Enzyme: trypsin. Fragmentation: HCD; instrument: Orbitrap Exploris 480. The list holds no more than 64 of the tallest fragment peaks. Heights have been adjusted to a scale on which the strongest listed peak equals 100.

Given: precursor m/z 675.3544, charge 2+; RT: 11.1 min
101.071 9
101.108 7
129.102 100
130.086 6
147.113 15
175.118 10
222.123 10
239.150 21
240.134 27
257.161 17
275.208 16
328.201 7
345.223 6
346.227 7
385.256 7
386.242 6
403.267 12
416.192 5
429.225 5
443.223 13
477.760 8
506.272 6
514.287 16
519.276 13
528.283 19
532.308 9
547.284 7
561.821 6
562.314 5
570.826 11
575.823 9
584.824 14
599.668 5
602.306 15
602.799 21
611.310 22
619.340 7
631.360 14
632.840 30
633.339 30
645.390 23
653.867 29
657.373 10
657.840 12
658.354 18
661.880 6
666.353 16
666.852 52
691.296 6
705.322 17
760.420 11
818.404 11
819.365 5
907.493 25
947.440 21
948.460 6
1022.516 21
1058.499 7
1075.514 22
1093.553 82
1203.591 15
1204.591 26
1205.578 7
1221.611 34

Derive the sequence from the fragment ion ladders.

Taking the precursor at m/z 675.3544 with its charge of 2+, we get a neutral mass of 1348.694 Da.

y-ion ladder, read starting at the C-terminus, from H2O plus a proton (19.018):
y1 147.113: +128.095 = K
y2 275.208: +128.095 = K
y3 403.267: +128.059 = Q
y4 532.308: +129.041 = E
y5 645.390: +113.082 = L/I
y6 760.420: +115.030 = D
y7 907.493: +147.073 = F
y8 1022.516: +115.023 = D
y9 1093.553: +71.037 = A
y10 1221.611: +128.058 = Q
Gap between the last y ion and the whole peptide (MH+): 128.09 = K

Stepping through the b ions from the N-terminus, beginning from a proton (1.007):
b2 257.161: +256.154 = a gap (could be K + Q, in either order)
b3 328.201: +71.040 = A
b4 443.223: +115.022 = D
b6 705.322: +262.099 = a gap (could be D + F, or M + M, in either order)
b7 818.404: +113.082 = L/I
b8 947.440: +129.036 = E
b9 1075.514: +128.074 = Q
b10 1203.591: +128.077 = K
Gap from the last b ion to MH+ - H2O: 128.10 = K

The spectrum is assigned to KQADFDLEQKK, calculated mass 1348.699 Da. These steps cannot tell L from I.

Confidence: 99%
Peak labels: 101.07 (imm Q); 101.11 (a1); 129.10 (y1-H2O); 130.09 (y1-NH3); 147.11 (y1); 239.15 (b2-H2O); 240.13 (b2-NH3); 257.16 (b2); 275.21 (y2); 328.20 (b3); 385.26 (y3-H2O); 386.24 (y3-NH3); 403.27 (y3); 443.22 (b4); 532.31 (y4); 547.28 (y9(2+)); 602.31 (b10(2+)); 602.80 (y10-NH3(2+)); 611.31 (y10(2+)); 645.39 (y5); 666.35 (precursor-H2O(2+)); 666.85 (precursor-NH3(2+)); 705.32 (b6); 760.42 (y6); 818.40 (b7); 907.49 (y7); 947.44 (b8); 1022.52 (y8); 1075.51 (b9); 1093.55 (y9); 1203.59 (b10); 1204.59 (y10-NH3); 1221.61 (y10)